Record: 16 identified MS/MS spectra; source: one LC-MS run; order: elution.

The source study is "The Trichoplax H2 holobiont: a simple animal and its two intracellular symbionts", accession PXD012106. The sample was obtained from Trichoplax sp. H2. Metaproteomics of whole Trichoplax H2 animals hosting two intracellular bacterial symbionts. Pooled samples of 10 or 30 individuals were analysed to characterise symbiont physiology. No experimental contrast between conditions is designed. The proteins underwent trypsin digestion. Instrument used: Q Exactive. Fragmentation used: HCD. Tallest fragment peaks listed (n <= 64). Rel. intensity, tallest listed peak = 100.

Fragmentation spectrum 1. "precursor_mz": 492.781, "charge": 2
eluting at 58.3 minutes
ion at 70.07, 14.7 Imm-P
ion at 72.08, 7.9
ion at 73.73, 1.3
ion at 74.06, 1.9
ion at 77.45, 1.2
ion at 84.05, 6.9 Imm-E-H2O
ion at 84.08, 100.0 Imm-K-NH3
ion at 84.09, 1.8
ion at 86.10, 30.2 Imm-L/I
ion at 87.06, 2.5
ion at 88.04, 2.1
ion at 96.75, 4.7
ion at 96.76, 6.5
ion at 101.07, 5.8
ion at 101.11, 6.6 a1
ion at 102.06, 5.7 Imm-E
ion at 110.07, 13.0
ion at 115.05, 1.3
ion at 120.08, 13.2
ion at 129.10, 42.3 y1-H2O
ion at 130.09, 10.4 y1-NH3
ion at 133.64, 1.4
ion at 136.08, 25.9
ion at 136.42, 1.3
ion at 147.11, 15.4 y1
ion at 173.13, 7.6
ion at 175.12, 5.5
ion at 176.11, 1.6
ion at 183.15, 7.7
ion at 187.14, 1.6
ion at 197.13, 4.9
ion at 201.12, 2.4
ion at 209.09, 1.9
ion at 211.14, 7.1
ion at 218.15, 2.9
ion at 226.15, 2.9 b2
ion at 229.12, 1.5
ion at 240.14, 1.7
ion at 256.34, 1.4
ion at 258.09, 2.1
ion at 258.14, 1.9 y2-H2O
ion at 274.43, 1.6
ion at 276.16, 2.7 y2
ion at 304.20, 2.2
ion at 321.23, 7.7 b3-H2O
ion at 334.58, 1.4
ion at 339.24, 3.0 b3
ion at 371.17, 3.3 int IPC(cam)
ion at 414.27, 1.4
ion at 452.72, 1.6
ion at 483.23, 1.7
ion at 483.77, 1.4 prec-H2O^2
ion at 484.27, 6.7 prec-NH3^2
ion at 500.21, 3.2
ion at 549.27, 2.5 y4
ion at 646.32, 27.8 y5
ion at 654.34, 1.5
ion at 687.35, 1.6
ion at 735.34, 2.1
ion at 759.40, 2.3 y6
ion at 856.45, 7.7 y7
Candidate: KPIPC(cam)LEK
Est. probability: 0.99
Modified residues: carbamidomethylation on C5; Chemical formula: C44H77N11O12S; Cleavages seen: 6 of 7

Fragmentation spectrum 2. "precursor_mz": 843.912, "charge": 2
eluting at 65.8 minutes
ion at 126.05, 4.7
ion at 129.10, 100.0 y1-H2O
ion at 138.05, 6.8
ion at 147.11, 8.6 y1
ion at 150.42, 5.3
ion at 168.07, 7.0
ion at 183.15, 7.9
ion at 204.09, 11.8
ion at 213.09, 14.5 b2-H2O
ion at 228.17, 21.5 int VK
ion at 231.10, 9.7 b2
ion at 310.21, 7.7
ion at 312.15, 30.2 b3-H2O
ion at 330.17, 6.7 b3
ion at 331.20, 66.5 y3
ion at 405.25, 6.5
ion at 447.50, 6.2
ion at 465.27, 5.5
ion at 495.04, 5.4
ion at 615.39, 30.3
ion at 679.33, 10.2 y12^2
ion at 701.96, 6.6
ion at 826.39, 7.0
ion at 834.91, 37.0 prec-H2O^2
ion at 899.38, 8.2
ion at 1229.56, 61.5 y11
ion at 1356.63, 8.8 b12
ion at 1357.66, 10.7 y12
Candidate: ETVKPELNSNEDPSK
Est. probability: 0.90
Modified residues: none; Chemical formula: C70H115N19O29; Cleavages seen: 5 of 14

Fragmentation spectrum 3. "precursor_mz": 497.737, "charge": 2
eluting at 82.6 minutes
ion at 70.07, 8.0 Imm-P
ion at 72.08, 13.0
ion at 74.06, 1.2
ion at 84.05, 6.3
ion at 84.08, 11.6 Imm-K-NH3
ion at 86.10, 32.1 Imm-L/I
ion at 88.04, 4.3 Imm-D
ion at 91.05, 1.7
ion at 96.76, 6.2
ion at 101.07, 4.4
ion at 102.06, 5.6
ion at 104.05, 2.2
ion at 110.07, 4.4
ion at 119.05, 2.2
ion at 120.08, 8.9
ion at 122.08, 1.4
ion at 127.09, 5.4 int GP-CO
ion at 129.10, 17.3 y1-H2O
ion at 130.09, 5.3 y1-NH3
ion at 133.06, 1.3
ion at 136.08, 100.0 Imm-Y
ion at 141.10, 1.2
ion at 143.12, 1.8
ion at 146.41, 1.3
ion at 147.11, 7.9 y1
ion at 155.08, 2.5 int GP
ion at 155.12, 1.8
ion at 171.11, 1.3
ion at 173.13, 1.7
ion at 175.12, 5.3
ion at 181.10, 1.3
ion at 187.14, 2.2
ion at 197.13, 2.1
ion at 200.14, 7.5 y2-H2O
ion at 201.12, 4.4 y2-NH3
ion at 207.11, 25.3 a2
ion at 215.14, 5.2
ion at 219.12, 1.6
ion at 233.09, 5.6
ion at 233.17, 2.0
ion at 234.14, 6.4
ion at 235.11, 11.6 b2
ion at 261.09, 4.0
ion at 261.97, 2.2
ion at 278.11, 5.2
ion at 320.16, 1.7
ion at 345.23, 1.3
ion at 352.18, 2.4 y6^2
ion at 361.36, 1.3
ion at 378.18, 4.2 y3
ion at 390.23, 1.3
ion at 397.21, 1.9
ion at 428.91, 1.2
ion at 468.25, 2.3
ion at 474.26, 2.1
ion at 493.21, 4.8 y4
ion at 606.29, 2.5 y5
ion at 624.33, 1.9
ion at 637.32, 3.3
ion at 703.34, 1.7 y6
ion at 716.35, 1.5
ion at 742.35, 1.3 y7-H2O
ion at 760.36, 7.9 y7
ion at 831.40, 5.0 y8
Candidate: YAGPLDC(cam)AK
Est. probability: 0.99
Modified residues: carbamidomethylation on C7; Chemical formula: C43H67N11O14S; Cleavages seen: 7 of 8

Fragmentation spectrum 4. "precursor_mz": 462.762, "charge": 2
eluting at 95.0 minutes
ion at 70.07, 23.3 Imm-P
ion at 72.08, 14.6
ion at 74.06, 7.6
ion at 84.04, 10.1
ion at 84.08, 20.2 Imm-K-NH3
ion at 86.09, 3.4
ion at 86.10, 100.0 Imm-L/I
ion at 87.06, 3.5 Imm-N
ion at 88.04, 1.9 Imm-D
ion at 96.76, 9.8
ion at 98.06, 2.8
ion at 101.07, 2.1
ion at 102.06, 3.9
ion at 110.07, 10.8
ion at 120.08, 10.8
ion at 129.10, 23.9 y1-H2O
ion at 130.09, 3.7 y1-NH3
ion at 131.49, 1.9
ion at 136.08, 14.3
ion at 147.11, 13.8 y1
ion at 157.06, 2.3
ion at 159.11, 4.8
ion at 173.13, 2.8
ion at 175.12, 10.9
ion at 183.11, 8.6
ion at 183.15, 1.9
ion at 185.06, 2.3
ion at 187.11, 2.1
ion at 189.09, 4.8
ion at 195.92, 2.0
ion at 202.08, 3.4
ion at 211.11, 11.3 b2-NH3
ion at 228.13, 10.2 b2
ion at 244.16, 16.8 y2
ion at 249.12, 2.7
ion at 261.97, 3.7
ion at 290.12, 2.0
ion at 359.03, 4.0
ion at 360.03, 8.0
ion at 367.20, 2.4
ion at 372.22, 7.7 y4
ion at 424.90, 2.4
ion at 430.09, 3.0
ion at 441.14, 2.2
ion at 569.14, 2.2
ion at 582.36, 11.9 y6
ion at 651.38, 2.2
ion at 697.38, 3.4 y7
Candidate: LNDPIGAPK
Est. probability: 0.99
Modified residues: none; Chemical formula: C41H69N11O13; Cleavages seen: 5 of 8

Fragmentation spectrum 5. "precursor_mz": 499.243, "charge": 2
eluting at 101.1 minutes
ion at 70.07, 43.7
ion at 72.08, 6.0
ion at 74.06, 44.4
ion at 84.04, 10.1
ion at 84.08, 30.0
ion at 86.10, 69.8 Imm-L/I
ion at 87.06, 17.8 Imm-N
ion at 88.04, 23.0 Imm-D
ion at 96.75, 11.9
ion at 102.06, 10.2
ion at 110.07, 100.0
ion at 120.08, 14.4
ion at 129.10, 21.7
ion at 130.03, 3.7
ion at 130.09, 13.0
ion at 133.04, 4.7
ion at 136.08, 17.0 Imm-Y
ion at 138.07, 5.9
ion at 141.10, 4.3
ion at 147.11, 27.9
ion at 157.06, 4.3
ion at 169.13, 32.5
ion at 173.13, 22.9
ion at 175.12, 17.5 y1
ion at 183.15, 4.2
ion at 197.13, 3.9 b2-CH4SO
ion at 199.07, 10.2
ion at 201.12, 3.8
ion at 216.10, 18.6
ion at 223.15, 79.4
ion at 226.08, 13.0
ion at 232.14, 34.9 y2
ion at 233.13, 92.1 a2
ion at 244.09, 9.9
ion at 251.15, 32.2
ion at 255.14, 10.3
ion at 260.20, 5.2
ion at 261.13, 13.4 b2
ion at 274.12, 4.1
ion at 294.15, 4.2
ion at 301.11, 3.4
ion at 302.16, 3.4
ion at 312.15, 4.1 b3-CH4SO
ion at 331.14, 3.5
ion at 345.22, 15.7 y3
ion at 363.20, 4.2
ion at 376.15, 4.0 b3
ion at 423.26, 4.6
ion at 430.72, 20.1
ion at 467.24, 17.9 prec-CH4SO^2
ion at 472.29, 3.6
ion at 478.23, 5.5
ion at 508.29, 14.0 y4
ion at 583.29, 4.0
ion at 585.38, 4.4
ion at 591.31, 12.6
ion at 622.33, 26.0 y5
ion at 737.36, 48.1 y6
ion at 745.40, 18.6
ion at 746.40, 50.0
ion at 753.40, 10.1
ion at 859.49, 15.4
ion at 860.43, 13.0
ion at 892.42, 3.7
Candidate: M(ox)IDNYLGR
Est. probability: 0.99
Modified residues: oxidation on M1; Chemical formula: C42H68N12O14S; Cleavages seen: 6 of 7

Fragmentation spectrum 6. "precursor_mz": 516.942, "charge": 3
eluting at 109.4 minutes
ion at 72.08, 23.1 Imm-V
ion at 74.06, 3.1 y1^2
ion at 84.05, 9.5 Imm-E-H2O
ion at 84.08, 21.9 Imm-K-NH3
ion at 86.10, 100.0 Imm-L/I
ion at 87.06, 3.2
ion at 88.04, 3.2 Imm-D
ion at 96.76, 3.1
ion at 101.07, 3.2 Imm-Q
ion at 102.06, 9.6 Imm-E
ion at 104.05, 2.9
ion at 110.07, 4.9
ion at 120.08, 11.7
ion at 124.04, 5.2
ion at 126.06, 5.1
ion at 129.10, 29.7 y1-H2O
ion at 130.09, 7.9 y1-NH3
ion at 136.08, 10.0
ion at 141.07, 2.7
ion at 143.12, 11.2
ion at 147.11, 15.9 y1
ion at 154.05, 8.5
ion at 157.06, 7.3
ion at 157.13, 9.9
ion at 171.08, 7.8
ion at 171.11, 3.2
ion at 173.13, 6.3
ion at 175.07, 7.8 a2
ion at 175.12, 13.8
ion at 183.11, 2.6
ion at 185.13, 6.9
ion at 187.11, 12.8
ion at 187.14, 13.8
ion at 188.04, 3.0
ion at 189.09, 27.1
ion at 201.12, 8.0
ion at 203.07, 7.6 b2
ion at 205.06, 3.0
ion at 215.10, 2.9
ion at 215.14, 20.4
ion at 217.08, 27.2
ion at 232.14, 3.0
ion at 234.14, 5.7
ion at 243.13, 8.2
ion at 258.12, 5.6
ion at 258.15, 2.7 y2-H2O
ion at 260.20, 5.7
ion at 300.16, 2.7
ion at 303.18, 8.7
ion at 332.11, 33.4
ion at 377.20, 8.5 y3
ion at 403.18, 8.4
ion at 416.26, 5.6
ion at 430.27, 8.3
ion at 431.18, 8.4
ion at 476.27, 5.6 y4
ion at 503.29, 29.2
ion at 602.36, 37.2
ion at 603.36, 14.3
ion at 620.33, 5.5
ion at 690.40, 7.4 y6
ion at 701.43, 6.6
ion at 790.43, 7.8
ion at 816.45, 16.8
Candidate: SDSAKQELTLVTEK
Est. probability: 0.90
Modified residues: none; Chemical formula: C65H113N17O26; Cleavages seen: 5 of 13
Probably co-isolated: SEDVVSIAGR (2+, m/z 516.77): y1 175.12, b2 217.08, y2 232.14, y3 303.18, b3 332.11, y4 416.26, b4 431.18, y5 503.29, y6 602.36, y7 701.43, y8 816.45

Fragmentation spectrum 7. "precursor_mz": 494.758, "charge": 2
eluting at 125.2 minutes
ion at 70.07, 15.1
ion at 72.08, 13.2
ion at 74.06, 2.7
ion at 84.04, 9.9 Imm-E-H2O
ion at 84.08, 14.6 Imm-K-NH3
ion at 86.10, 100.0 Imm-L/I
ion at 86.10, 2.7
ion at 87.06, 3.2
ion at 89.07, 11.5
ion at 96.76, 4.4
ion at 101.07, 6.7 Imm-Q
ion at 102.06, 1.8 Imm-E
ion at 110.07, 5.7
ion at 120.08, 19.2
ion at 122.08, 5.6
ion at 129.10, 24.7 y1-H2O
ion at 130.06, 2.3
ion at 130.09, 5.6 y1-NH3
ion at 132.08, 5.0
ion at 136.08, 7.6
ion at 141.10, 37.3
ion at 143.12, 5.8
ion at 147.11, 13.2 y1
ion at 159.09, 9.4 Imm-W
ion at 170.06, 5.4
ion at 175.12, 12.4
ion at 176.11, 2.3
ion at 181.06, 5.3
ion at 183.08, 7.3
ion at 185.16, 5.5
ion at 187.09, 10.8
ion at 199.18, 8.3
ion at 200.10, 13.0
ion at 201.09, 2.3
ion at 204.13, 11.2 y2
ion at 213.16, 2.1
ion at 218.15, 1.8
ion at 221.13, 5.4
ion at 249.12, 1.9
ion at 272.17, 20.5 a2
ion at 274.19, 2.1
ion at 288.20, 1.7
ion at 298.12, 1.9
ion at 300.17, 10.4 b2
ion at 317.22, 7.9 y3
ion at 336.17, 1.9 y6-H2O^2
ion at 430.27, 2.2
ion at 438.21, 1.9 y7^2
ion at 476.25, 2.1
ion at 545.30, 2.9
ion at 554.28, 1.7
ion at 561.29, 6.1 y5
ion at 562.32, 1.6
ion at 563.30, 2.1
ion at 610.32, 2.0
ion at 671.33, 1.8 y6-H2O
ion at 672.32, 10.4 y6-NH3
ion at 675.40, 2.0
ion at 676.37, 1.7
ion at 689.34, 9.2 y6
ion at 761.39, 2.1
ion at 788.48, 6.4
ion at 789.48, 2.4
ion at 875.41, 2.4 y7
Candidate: LWQEDLGK
Est. probability: 0.99
Modified residues: none; Chemical formula: C45H69N11O14; Cleavages seen: 6 of 7

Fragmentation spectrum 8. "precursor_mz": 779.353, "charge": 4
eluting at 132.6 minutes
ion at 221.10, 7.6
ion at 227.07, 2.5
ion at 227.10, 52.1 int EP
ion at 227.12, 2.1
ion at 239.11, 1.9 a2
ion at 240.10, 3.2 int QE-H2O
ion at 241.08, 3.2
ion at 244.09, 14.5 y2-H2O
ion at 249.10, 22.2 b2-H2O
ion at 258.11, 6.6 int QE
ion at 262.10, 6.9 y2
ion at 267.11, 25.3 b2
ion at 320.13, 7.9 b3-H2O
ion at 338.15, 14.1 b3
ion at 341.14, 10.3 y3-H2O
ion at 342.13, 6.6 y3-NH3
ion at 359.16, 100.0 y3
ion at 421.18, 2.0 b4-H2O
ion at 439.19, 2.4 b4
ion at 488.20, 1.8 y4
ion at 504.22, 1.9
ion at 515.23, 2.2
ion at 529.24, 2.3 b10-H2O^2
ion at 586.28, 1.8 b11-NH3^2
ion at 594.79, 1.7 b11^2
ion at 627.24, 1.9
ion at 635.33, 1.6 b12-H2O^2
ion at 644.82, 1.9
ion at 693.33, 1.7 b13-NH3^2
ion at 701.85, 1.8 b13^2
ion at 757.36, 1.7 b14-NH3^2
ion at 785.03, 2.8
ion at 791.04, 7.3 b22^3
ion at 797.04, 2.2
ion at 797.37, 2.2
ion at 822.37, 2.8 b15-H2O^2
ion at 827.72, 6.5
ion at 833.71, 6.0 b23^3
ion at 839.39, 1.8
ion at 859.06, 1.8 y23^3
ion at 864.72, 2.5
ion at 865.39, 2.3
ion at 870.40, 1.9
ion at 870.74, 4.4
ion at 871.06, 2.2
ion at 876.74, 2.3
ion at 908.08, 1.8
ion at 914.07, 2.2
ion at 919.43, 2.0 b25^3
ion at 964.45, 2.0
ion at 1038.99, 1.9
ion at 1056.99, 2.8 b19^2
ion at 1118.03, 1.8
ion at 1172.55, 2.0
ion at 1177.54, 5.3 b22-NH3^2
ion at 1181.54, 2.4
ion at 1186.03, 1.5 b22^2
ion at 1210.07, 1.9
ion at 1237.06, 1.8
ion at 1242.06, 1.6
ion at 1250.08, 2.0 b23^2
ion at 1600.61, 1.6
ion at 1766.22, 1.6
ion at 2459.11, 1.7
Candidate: EHATTAAQQHLVDQMQHSVSGNQQEPEN
Est. probability: 0.90
Modified residues: none; Chemical formula: C126H196N42O49S; Cleavages seen: 12 of 27

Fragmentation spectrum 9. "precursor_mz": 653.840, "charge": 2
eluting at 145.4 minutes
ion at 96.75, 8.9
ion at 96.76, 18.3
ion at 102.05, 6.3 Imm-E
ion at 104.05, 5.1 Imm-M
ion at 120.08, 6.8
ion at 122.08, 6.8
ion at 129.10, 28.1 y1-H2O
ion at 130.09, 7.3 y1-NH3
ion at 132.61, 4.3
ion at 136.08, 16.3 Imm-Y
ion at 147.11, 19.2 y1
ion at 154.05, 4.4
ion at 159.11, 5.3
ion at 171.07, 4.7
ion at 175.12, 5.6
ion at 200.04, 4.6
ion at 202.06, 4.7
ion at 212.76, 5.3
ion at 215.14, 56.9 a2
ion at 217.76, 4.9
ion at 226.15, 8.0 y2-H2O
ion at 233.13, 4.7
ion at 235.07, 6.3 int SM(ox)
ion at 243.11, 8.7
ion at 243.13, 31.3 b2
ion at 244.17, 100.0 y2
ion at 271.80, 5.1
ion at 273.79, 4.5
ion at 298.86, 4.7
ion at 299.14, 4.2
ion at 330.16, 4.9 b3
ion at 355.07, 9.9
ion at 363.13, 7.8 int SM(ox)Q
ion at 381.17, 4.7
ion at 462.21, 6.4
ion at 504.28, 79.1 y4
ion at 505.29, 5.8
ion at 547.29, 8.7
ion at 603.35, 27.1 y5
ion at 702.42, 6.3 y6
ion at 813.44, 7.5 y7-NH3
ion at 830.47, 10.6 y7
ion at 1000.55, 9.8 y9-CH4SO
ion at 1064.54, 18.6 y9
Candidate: IESM(ox)QVVPYPK
Est. probability: 0.99
Modified residues: oxidation on M4; Chemical formula: C59H95N13O18S; Cleavages seen: 8 of 10

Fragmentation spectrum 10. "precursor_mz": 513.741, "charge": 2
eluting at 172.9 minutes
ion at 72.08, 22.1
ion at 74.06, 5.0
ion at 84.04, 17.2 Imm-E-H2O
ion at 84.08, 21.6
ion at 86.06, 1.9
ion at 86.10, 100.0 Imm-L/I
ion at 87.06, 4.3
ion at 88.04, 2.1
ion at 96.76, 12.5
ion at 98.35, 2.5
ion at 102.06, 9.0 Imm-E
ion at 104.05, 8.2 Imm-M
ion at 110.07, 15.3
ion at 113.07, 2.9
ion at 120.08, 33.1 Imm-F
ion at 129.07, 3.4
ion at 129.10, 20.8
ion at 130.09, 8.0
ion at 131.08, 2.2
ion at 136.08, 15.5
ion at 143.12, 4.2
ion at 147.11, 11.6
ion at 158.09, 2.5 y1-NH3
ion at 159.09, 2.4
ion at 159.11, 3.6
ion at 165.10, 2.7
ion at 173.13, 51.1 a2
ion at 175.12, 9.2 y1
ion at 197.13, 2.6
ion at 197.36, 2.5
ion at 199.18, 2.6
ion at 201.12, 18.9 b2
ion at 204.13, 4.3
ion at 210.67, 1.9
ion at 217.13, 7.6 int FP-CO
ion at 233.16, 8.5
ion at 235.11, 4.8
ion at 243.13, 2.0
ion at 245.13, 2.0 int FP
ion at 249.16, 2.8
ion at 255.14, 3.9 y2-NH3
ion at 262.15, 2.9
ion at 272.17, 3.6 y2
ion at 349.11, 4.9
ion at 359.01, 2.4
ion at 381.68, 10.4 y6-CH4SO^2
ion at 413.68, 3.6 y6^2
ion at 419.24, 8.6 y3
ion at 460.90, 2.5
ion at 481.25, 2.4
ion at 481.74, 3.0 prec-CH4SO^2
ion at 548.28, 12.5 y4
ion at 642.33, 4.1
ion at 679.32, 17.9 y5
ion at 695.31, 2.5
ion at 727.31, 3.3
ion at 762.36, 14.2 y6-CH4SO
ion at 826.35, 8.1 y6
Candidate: SLM(ox)MEFPR
Est. probability: 0.90
Alternatives: SLMM(ox)EFPR, 0.10
Modified residues: oxidation on M3; Chemical formula: C44H71N11O13S2; Cleavages seen: 6 of 7

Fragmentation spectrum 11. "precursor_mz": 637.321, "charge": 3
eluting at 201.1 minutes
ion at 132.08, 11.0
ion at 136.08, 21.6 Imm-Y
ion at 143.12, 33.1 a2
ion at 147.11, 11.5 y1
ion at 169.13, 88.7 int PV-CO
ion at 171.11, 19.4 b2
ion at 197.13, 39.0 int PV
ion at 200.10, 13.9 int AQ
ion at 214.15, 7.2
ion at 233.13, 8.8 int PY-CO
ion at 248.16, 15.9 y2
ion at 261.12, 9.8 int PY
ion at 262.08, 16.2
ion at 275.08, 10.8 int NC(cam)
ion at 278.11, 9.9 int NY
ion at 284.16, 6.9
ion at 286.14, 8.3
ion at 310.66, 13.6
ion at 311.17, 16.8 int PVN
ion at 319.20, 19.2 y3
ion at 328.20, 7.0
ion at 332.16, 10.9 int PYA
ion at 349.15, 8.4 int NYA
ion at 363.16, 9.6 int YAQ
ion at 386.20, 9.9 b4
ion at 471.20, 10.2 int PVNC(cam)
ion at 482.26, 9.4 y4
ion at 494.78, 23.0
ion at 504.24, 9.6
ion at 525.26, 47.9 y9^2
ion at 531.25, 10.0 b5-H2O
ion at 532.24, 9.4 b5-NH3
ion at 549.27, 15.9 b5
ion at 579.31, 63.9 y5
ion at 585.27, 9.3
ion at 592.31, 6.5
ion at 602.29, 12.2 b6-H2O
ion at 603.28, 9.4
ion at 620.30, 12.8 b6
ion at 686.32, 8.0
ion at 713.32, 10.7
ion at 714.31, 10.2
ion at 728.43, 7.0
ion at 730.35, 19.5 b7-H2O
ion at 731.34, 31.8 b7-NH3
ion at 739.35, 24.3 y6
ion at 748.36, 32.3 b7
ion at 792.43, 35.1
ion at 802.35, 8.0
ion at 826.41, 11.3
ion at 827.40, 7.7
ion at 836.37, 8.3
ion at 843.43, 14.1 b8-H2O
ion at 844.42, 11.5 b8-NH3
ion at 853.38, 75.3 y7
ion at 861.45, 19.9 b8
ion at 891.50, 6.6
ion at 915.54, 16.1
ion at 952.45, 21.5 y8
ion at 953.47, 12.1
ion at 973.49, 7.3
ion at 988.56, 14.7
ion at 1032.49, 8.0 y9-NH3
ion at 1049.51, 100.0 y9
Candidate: LGTNYAQLPVNC(cam)PYATK
Est. probability: 0.99
Modified residues: carbamidomethylation on C12; Chemical formula: C85H132N22O26S; Cleavages seen: 14 of 16
Probably co-isolated: GIDPVSLNM(ox)LAK (2+, m/z 637.34): b3 286.14, y5 592.31, y7 792.43, y8 891.50

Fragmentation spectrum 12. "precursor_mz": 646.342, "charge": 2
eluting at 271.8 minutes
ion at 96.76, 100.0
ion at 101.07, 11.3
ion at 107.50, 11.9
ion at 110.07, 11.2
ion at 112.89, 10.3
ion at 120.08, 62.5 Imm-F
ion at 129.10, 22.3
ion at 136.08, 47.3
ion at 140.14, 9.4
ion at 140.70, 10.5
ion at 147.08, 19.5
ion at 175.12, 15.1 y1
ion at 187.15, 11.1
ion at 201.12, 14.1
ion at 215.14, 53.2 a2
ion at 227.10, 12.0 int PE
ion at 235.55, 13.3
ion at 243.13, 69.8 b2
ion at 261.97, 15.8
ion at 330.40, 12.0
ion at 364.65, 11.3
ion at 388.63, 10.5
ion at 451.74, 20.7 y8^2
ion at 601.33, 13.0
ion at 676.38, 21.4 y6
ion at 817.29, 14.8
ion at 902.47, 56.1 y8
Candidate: LEFPEAVSMLR
Est. probability: 0.90
Modified residues: none; Chemical formula: C58H94N14O17S; Cleavages seen: 4 of 10

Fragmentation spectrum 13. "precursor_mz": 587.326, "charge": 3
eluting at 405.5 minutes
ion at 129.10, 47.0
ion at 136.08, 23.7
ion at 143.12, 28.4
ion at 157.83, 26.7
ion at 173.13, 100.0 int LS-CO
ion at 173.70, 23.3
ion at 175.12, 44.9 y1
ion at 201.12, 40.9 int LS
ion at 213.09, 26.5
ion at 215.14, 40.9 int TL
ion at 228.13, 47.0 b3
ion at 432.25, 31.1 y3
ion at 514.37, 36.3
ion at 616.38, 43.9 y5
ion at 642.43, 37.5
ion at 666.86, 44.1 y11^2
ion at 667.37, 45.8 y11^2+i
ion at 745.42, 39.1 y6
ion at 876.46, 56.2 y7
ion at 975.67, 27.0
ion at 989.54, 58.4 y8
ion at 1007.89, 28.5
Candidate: GGLSIETLLMEAIEKR
Est. probability: 0.99
Modified residues: none; Chemical formula: C76H134N20O25S; Cleavages seen: 8 of 15

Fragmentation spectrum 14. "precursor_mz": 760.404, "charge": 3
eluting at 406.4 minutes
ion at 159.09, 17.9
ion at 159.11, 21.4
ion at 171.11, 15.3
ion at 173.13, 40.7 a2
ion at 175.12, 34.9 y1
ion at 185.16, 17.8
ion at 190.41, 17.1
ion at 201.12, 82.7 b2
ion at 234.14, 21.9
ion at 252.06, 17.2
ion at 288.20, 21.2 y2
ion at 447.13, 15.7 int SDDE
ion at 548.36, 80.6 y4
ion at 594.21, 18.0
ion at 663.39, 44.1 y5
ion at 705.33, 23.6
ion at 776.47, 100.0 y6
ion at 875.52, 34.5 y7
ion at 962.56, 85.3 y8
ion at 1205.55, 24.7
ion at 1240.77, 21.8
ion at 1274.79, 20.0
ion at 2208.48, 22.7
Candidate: ISDDEFKPNSALSVIDFLIR
Est. probability: 0.90
Modified residues: none; Chemical formula: C103H163N25O33; Cleavages seen: 8 of 19

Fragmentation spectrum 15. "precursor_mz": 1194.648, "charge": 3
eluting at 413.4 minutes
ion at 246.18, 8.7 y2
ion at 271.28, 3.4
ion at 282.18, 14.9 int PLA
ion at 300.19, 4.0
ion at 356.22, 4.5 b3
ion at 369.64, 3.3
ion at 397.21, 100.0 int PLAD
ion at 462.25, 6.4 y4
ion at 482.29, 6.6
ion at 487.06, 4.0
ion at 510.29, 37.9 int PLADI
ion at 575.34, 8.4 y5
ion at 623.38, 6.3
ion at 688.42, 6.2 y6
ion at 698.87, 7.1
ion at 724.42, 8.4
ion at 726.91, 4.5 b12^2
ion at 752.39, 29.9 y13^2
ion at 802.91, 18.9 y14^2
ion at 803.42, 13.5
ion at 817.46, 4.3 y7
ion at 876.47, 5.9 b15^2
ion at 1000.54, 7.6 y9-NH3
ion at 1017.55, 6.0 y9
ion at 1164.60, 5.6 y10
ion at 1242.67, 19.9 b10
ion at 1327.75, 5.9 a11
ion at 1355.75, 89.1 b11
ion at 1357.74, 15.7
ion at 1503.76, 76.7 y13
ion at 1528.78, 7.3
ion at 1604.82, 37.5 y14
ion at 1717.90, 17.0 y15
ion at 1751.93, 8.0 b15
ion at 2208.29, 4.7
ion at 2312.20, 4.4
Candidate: ELLPIYREEVIPLADIITPNQFEAEILTDVK
Est. probability: 0.99
Modified residues: none; Chemical formula: C165H265N37O51; Cleavages seen: 15 of 30

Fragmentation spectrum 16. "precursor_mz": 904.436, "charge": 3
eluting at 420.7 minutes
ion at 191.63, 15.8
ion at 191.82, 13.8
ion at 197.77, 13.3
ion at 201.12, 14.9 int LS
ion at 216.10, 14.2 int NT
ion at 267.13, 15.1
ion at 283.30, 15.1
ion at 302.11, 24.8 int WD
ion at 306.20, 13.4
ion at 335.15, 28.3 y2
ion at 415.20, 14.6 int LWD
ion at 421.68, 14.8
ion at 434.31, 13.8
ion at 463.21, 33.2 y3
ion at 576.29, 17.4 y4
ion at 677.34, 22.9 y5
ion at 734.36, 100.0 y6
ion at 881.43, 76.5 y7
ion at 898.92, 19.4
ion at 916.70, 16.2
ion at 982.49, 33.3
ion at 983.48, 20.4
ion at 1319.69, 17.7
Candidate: SVDGDNTEAILSLWDLTFGTLQC(cam)R
Est. probability: 0.90
Modified residues: carbamidomethylation on C23; Chemical formula: C117H183N31O41S; Cleavages seen: 6 of 23